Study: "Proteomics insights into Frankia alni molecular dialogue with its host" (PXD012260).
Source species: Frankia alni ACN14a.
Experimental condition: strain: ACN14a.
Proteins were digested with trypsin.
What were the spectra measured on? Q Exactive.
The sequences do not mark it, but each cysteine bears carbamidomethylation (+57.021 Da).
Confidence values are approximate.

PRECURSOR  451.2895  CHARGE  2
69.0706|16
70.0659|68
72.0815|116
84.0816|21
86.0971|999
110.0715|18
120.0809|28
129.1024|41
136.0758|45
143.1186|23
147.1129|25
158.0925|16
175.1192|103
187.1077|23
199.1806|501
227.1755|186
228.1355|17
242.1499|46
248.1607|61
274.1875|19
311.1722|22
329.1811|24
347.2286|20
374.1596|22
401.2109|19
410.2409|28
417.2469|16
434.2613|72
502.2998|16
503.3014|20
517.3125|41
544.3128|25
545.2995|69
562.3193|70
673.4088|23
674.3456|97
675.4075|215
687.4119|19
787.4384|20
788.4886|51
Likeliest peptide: ILIQSVTK
Match confidence: confident
Modified residues: none; Chemical formula: C41H76N10O12; Bonds covered: 7 of 7; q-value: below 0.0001; Neutral mass: 900.564 Da
Fragment annotation: 86.0971 = imm. L/I, 199.1806 = a2, 675.4075 = y6, 227.1755 = b2, 72.0815 = imm. V, 434.2613 = y4, 562.3193 = y5, 248.1607 = y2, 788.4886 = y7, 242.1499 = IQ internal, 129.1024 = y1-H2O, 147.1129 = y1, 544.3128 = y5-H2O, 329.1811 = IQS internal, 187.1077 = SV internal, 311.1722 = IQS-H2O internal, 84.0816 = imm. K-NH3, 347.2286 = y3